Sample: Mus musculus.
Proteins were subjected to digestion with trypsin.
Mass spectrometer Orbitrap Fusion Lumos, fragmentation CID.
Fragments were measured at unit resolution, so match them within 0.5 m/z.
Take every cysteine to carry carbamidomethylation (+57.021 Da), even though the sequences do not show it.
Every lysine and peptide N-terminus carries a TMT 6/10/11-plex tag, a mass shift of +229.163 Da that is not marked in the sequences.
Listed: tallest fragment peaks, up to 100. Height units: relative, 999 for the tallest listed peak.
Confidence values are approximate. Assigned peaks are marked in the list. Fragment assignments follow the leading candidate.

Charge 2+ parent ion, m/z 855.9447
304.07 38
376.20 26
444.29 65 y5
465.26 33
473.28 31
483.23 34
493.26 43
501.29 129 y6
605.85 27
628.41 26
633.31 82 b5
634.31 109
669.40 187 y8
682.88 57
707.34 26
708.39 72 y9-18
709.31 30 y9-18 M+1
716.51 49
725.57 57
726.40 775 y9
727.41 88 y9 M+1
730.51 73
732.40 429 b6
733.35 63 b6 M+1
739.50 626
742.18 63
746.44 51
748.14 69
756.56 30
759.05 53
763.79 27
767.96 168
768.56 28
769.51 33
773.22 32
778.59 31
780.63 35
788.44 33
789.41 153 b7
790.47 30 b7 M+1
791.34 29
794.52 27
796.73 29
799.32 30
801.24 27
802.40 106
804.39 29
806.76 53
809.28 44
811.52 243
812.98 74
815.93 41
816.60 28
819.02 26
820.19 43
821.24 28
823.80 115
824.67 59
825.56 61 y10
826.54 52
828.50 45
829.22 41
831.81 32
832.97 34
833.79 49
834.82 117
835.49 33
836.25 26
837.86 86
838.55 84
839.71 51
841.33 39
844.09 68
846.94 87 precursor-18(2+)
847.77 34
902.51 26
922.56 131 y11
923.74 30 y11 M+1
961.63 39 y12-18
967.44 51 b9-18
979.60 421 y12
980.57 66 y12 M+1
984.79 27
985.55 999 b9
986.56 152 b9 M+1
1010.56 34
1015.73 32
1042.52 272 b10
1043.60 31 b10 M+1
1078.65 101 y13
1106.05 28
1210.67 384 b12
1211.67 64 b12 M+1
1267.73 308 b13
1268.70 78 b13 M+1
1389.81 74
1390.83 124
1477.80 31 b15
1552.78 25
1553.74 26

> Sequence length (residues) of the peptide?
Residue count: 18.

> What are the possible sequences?
GSDGSVGPVGPAGPIGSA
Est. probability: 0.99
Alternative assignments: nothing close

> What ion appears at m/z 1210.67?
The identity of the m/z 1210.67 peak is b12: the first 12 residues (GSDGSVGPVGPA), charge 1+.

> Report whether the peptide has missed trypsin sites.
None were missed.